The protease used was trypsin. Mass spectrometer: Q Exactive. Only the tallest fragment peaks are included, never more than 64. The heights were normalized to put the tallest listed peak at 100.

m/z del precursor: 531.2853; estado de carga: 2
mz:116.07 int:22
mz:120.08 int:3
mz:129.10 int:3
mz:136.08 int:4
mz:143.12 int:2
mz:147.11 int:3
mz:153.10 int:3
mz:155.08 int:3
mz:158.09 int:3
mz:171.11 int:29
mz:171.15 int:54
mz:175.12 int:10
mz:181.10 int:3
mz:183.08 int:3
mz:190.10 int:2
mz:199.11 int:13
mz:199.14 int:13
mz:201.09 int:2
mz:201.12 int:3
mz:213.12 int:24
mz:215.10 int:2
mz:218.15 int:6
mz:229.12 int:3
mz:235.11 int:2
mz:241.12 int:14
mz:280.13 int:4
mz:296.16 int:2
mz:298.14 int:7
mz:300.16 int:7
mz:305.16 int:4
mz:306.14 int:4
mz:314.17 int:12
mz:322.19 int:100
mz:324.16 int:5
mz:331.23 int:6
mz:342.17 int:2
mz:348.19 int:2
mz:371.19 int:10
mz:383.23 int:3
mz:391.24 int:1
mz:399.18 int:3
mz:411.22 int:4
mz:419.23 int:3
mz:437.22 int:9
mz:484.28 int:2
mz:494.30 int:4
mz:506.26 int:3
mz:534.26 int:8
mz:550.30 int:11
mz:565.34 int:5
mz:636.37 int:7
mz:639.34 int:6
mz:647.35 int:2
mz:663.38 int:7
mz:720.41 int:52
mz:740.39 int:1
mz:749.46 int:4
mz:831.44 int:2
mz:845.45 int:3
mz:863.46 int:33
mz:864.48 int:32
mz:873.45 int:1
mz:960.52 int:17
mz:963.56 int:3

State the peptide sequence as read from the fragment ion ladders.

The precursor has m/z 531.2853 and charge 2+, which gives a neutral mass of 1060.556 Da.

y ladder (C-terminus first), start = water + proton (19.018):
y1 175.12: +156.10 = R
y2 322.19: +147.07 = F
y3 437.22: +115.03 = D
y4 550.30: +113.08 = L/I
y5 663.38: +113.08 = L/I
y6 720.41: +57.03 = G
y7 863.46: +143.05 = E(+14.02)
y8 960.52: +97.06 = P
Last y ion to whole peptide (MH+): 101.04 = T

Stepping through the b ions from the N-terminus, beginning from a proton (1.007):
b2 199.11: +198.10 = a gap that could be P + T
b3 342.17: +143.06 = E(+14.02)
b 740.39: +398.22 = an unread stretch
Interval from the last b ion to the full peptide (MH+ less H2O): 303.16 = a gap that could be F + R

The sequence assigned to this spectrum is TPE[+14.0157]GLLDFR, and its computed mass is 1060.555 Da. The masses do not tell L from I, so that choice is not read from the ladders.

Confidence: 90%
Assignments: 120.08 (Imm-F); 158.09 (y1-NH3); 171.11 (a2); 175.12 (y1); 181.10 (b2-H2O); 183.08 (E[+14.0157]G-H2O internal); 199.11 (b2); 201.09 (E[+14.0157]G internal); 201.12 (LD-CO internal); 213.12 (PE[+14.0157]-CO internal); 229.12 (LD internal); 241.12 (PE[+14.0157] internal); 280.13 (PE[+14.0157]G-H2O internal); 298.14 (PE[+14.0157]G internal); 305.16 (y2-NH3); 314.17 (a3); 322.19 (y2); 324.16 (b3-H2O); 342.17 (b3); 411.22 (PE[+14.0157]GL internal); 437.22 (y3); 550.30 (y4); 639.34 (PE[+14.0157]GLLD internal); 663.38 (y5); 720.41 (y6); 740.39 (b7); 845.45 (y7-H2O); 863.46 (y7); 960.52 (y8)